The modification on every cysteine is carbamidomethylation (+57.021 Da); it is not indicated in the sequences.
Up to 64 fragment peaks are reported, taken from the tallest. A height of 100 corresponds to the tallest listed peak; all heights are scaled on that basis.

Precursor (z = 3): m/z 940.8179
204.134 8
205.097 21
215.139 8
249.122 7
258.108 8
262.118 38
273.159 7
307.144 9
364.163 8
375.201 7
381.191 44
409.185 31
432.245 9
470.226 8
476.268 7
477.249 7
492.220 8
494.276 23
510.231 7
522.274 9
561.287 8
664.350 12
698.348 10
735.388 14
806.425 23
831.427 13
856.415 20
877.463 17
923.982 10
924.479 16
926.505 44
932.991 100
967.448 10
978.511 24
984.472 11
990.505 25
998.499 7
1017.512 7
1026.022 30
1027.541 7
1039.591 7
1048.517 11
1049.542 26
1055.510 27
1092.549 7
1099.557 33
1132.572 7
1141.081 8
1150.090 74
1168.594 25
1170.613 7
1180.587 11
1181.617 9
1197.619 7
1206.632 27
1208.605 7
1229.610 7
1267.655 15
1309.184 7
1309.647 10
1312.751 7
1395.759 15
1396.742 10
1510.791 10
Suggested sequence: GFGFITFADPASVDKVLAQGTHELDGK (confidence 0.90)
Modified residues: none | Elemental formula: C128H194N32O40 | Monoisotopic mass: 2819.4130 Da | Error: +6.7 ppm | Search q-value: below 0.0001 | Measured neutral mass: 2819.432 Da
Assignments:
204.134 8 y2
205.097 21 b2
215.139 8 IT internal
249.122 7 TF internal
258.108 8 ?
262.118 38 b3
273.159 7 ?
307.144 9 ?
364.163 8 ?
375.201 7 ?
381.191 44 a4
409.185 31 b4
432.245 9 y4
470.226 8 PASVD internal
476.268 7 ?
477.249 7 ?
492.220 8 ?
494.276 23 a5
510.231 7 ?
522.274 9 b5
561.287 8 y5
664.350 12 ?
698.348 10 y6
735.388 14 ?
806.425 23 ?
831.427 13 ?
856.415 20 y8
877.463 17 ?
923.982 10 y18-H2O²⁺
924.479 16 y18-NH3²⁺
926.505 44 ?
932.991 100 y18²⁺
967.448 10 y9-NH3
978.511 24 ?
984.472 11 y9
990.505 25 y19²⁺
998.499 7 ?
1017.512 7 y20-NH3²⁺
1026.022 30 y20²⁺
1027.541 7 ?
1039.591 7 ?
1048.517 11 ?
1049.542 26 ?
1055.510 27 y10
1092.549 7 ?
1099.557 33 y21²⁺
1132.572 7 ?
1141.081 8 y22-H2O²⁺
1150.090 74 y22²⁺
1168.594 25 y11
1170.613 7 ?
1180.587 11 ?
1181.617 9 ?
1197.619 7 y23-H2O²⁺
1206.632 27 y23²⁺
1208.605 7 ?
1229.610 7 ?
1267.655 15 y12
1309.184 7 ?
1309.647 10 ?
1312.751 7 ?
1395.759 15 y13
1396.742 10 ?
1510.791 10 y14

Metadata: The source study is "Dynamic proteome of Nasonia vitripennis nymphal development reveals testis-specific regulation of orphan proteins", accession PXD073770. The sample under study is from Nasonia vitripennis. The sample was digested using trypsin. The measurements were made on Q Exactive HF.